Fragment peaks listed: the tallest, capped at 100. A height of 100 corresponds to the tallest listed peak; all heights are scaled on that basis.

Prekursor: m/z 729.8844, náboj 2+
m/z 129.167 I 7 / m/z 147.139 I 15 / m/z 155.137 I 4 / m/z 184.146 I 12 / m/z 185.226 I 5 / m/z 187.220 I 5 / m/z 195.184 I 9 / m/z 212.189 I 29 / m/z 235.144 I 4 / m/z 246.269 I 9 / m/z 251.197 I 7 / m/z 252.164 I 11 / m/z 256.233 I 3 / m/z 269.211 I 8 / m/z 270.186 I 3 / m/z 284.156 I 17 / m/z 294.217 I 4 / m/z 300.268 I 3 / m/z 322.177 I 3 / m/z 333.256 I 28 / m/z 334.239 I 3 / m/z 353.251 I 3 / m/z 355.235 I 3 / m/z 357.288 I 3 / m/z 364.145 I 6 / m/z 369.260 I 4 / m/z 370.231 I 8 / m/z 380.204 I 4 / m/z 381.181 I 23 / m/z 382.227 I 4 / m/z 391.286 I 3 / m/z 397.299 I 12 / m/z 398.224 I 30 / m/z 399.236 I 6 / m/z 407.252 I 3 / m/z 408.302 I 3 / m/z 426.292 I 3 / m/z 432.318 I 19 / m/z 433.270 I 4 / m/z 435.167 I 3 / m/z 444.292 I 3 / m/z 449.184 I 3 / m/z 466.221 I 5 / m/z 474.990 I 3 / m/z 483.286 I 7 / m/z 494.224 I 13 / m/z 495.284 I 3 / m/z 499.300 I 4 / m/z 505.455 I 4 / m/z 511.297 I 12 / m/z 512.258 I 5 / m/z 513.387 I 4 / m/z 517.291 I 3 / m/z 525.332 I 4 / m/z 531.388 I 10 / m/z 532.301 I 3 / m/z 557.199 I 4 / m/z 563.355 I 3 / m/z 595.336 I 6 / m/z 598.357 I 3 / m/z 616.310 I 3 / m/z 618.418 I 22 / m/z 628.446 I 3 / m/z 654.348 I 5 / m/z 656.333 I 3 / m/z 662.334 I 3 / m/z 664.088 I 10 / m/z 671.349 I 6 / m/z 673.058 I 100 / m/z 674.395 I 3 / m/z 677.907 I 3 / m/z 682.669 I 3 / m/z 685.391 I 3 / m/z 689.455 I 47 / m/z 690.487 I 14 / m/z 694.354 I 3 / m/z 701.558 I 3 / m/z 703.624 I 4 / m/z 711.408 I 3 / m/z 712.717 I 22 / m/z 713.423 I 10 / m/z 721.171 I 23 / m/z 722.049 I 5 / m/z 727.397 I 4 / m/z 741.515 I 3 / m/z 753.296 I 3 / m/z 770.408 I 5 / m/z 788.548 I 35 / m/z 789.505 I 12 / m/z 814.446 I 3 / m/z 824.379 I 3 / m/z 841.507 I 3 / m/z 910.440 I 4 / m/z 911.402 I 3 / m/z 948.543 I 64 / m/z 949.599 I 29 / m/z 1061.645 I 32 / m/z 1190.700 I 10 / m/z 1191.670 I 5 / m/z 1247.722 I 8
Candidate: NPGELC[Carbamidomethyl]VASVVSVK - 0.60 / another sequence or form - 0.40
Precursor neutral mass: 1457.754 Da
What each peak is:
| m/z | ion |
|---|---|
| 494.224 | b5-NH3 |
| 911.402 | b9-NH3 |

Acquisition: Ions fragmented via HCD. Source: synthetic peptides.